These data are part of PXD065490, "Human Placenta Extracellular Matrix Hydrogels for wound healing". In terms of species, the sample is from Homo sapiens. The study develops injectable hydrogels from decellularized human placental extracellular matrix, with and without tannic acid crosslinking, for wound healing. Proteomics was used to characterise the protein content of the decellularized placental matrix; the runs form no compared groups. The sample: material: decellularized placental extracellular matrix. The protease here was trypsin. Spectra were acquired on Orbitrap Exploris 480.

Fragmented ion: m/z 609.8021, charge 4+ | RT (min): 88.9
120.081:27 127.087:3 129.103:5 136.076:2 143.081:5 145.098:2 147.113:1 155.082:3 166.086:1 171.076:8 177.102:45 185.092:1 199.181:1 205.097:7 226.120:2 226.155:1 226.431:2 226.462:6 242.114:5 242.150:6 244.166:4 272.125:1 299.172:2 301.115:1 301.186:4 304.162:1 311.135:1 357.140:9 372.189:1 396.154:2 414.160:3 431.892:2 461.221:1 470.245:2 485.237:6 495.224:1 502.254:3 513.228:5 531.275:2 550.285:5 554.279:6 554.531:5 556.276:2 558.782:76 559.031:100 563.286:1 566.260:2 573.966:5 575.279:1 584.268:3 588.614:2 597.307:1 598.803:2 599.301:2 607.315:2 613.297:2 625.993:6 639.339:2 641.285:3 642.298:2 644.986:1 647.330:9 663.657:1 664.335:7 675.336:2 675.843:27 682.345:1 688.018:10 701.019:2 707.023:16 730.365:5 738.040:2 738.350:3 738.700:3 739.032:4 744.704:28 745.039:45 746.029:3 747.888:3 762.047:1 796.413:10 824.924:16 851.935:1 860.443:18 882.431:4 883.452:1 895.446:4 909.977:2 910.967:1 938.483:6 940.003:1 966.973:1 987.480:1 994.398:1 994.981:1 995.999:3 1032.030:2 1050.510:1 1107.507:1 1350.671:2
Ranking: {"GFP(+15.99)GADGVAGP(+15.99)KGPAGERGSP(+15.99)GPAGPK": "65%"}
Observed mass: 2435.179 Da
Annotation: F immonium = 120.081, internal-GP-CO = 127.087, y(1)-H2O = 129.103, internal-P(+15.99)G-CO = 143.081, y(1) = 147.113, internal-GP = 155.082, internal-P(+15.99)G = 171.076, a(2) = 177.102, b(2) = 205.097, internal-GPA = 226.120, y(2)-H2O = 226.155, internal-P(+15.99)GA = 242.114, internal-P(+15.99)K = 242.150, y(2) = 244.166, internal-DGV = 272.125, internal-GP(+15.99)K = 299.172, internal-GADG = 301.115, y(3) = 301.186, internal-P(+15.99)GAD = 357.140, internal-P(+15.99)GADG = 414.160, y(14)+++ = 431.892, internal-P(+15.99)GADGV = 513.228, y(17)+++ = 531.275, y(18)+++ = 550.285, y(12)-H2O++ = 554.279, y(25)++++ = 558.782, y(25)++++ M+1 = 559.031, y(12)++ = 563.286, y(19)+++ = 573.966, y(13)++ = 598.803, y(13)++ M+1 = 599.301, y(21)+++ = 625.993, y(7) = 639.339, y(14)++ = 647.330, y(22)+++ = 664.335, y(15)++ = 675.843, y(23)+++ = 688.018, y(24)+++ = 707.023, y(25)+++ = 744.704, y(25)+++ M+1 = 745.039, y(17)++ = 796.413, y(18)++ = 824.924, y(19)-NH3++ = 851.935, y(19)++ = 860.443, y(20)++ = 909.977, y(21)++ = 938.483, y(22)-NH3++ = 987.480, y(22)++ = 995.999, y(15) = 1350.671